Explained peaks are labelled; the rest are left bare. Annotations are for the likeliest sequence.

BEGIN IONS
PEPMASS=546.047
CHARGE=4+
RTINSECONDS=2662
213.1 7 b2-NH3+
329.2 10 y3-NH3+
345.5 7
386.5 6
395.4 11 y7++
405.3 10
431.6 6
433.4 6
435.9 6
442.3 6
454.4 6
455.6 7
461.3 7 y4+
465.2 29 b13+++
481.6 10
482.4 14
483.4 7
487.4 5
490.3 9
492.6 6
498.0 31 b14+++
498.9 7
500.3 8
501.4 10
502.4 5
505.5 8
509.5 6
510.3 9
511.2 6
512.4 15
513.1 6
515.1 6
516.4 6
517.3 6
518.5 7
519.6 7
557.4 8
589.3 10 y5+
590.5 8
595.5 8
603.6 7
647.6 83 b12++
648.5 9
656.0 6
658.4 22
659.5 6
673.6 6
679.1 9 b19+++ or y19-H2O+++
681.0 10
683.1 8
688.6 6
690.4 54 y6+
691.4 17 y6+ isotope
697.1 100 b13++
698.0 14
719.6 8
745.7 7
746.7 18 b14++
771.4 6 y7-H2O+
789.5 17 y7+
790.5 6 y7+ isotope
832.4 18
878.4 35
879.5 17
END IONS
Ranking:
1) KTFPHLEVVAGNVVTQDQAK (90%)
PTMs: none
Theoretical neutral mass: 2180.1590 Da
Protein match: Inosine-5'-monophosphate dehydrogenase (TCDM_09871, V5BDG8)
Location: 286-305
Protein's organism: Trypanosoma cruzi
Order not fixed by the main ion series: K1-N12, D17-K20

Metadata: The sample derives from Trypanosoma cruzi Dm28c. Experimental condition: strain: Dm28c; genotype: wild type. Peptides were produced with trypsin as the protease. Instrument for these spectra: LTQ Orbitrap XL ETD. The fragment scans are low resolution (about ±0.5 m/z).